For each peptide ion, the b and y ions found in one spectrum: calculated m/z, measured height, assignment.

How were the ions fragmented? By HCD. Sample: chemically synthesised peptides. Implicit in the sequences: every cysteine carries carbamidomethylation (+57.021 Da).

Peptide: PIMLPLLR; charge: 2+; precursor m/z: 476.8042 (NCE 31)
175.119 / 7.0% y1
211.144 / 36.0% b2
342.185 / 16.0% b3
455.269 / 3.0% b4
498.340 / 41.0% y4
611.424 / 23.0% y5
742.464 / 100.0% y6
855.548 / 26.0% y7

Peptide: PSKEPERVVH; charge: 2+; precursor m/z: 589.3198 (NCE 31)
156.077 / 75.0% y1
185.092 / 10.0% b2
255.145 / 5.0% y2
313.187 / 15.0% b3
442.230 / 34.0% b4
497.277 / 21.0% y8 2+
511.785 / 9.0% b9 2+
540.793 / 25.0% y9 2+
736.410 / 100.0% y6
865.453 / 34.0% y7
923.495 / 6.0% b8
993.548 / 11.0% y8
1022.563 / 32.0% b9
1080.580 / 9.0% y9

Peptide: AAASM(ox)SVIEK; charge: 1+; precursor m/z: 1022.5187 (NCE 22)
389.239 / 22.0% y3
448.186 / 17.0% b5
488.308 / 32.0% y4
535.218 / 19.0% b6
575.340 / 25.0% y5
634.286 / 87.0% b7
747.371 / 100.0% b8
809.407 / 29.0% y7
876.413 / 91.0% b9
880.444 / 27.0% y8

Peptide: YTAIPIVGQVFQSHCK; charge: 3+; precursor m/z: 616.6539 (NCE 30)
147.113 / 2.0% y1
265.118 / 12.0% b2
266.121 / 1.0% y4 2+
307.143 / 7.0% y2
336.155 / 16.0% b3
444.202 / 4.0% y3
449.239 / 4.0% b4
531.234 / 6.0% y4
545.759 / 4.0% y9 2+
595.293 / 17.0% y10 2+
651.835 / 4.0% y11 2+
659.293 / 4.0% y5
700.361 / 100.0% y12 2+
756.903 / 7.0% y13 2+
792.422 / 3.0% y14 2+
806.361 / 14.0% y6
842.946 / 2.0% y15 2+
905.430 / 9.0% y7
1033.488 / 3.0% y8
1090.510 / 21.0% y9
1189.578 / 14.0% y10
1302.662 / 1.0% y11
1399.715 / 3.0% y12

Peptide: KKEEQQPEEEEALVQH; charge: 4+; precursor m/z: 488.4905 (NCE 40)
129.102 / 14.0% b2 2+
156.077 / 100.0% y1
192.106 / 2.0% y3 2+
248.648 / 4.0% y4 2+
257.197 / 4.0% b2
284.135 / 16.0% y2
284.166 / 1.0% y5 2+
322.174 / 1.0% b5 2+
383.204 / 39.0% y3
386.203 / 4.0% b6 2+
434.730 / 3.0% b7 2+
496.288 / 21.0% y4
499.251 / 8.0% b8 2+
515.282 / 3.0% b4
563.772 / 10.0% b9 2+
567.325 / 11.0% y5
628.294 / 7.0% b10 2+
643.341 / 7.0% b5
692.815 / 3.0% b11 2+
696.367 / 2.0% y6
771.400 / 21.0% b6
868.452 / 1.0% b7
997.495 / 3.0% b8
1126.537 / 2.0% b9
1255.580 / 1.0% b10

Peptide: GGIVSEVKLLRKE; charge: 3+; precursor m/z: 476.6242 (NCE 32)
115.050 / 3.0% b2
148.060 / 2.0% y1
228.134 / 14.0% b3
276.155 / 4.0% y2
327.203 / 1.0% b4
393.763 / 6.0% y6 2+
432.257 / 5.0% y3
443.298 / 15.0% y7 2+
498.808 / 6.0% b10 2+
507.819 / 6.0% y8 2+
545.341 / 10.0% y4
551.335 / 78.0% y9 2+
600.869 / 100.0% y10 2+
657.411 / 9.0% y11 2+
658.425 / 19.0% y5
685.922 / 1.0% y12 2+
786.520 / 14.0% y6
885.588 / 6.0% y7
1014.631 / 2.0% y8
1101.663 / 3.0% y9

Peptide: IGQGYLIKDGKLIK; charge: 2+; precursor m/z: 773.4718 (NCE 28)
147.113 / 37.5% y1
260.197 / 37.5% y2
299.171 / 25.0% b3
356.193 / 12.5% b4
373.281 / 25.0% y3
519.256 / 25.0% b5
558.397 / 37.5% y5
587.335 / 25.0% b11 2+
624.390 / 37.5% y11 2+
632.340 / 25.0% b6
643.877 / 50.0% b12 2+
673.424 / 25.0% y6
688.419 / 37.5% y12 2+
700.419 / 62.5% b13 2+
716.930 / 100.0% y13 2+
801.519 / 62.5% y7
914.603 / 50.0% y8
988.546 / 25.0% b9
1027.687 / 50.0% y9
1173.663 / 12.5% b11
1190.751 / 12.5% y10
1247.772 / 37.5% y11
1286.747 / 25.0% b12
1399.831 / 12.5% b13

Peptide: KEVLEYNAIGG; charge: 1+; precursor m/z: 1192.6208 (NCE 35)
246.145 / 5.0% y3
258.145 / 46.0% b2
357.213 / 58.0% b3
470.297 / 60.0% b4
599.340 / 94.0% b5
762.403 / 72.0% b6
876.446 / 36.0% b7
947.483 / 100.0% b8
1060.567 / 59.0% b9
1117.589 / 8.0% b10

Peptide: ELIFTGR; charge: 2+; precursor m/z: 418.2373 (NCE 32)
175.119 / 10.0% y1
232.140 / 13.0% y2
240.632 / 2.0% y4 2+
243.134 / 16.0% b2
333.188 / 44.0% y3
480.257 / 100.0% y4
593.341 / 43.0% y5
706.425 / 1.0% y6

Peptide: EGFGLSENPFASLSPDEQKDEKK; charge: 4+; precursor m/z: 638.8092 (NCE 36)
147.113 / 33.0% y1
187.071 / 15.0% b2
275.208 / 35.0% y2
334.140 / 4.0% b3
391.161 / 10.0% b4
404.250 / 22.0% y3
504.245 / 12.0% b5
510.254 / 12.0% y8 2+
519.277 / 22.0% y4
558.780 / 84.0% y9 2+
573.625 / 6.0% y15 3+
591.277 / 7.0% b6
602.296 / 80.0% y10 2+
647.372 / 21.0% y5
658.838 / 16.0% y11 2+
702.354 / 43.0% y12 2+
720.320 / 9.0% b7
737.873 / 72.0% y13 2+
740.366 / 3.0% y20 3+
775.431 / 14.0% y6
811.407 / 19.0% y14 2+
834.363 / 33.0% b8
859.933 / 24.0% y15 2+
904.473 / 23.0% y7
931.416 / 6.0% b9
1019.500 / 18.0% y8
1116.553 / 100.0% y9
1203.585 / 45.0% y10
1316.669 / 9.0% y11
1403.701 / 7.0% y12
1474.738 / 7.0% y13

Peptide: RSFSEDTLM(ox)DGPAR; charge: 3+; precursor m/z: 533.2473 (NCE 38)
172.108 / 2.0% y3 2+
175.119 / 20.0% y1
244.140 / 3.0% b2
246.156 / 4.0% y2
331.650 / 3.0% y6 2+
343.209 / 13.0% y3
391.209 / 9.0% b3
400.230 / 100.0% y4
412.183 / 4.0% b7 2+
478.241 / 14.0% b4
515.257 / 43.0% y5
607.283 / 23.0% b5
662.293 / 34.0% y6
722.310 / 87.0% b6
775.377 / 3.0% y7
823.358 / 41.0% b7
936.442 / 10.0% b8